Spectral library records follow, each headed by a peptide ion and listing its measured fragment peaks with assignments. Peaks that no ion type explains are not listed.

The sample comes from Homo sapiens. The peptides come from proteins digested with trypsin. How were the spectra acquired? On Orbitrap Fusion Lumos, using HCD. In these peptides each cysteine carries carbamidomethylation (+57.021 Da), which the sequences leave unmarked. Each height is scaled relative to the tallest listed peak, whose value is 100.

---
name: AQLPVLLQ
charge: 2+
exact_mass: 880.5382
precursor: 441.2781
ions:
- [147.08, 100.0, "y_1"]
- [310.21, 77.7, "int. LPV"]
- [200.10, 66.9, "b_2"]
- [130.05, 61.8, "y_1-NH3"]
- [313.19, 35.9, "b_3"]
- [509.31, 26.3, "b_5"]
- [260.16, 25.8, "y_2"]
- [423.30, 22.9, "int. LPVL"]
- [183.08, 21.5, "b_2-NH3"]
- [622.39, 19.0, "b_6"]
- [285.20, 18.1, "a_3"]
- [129.07, 17.4, "y_1-H2O"]
- [243.14, 9.3, "y_2-NH3"]
Confidence: 0.99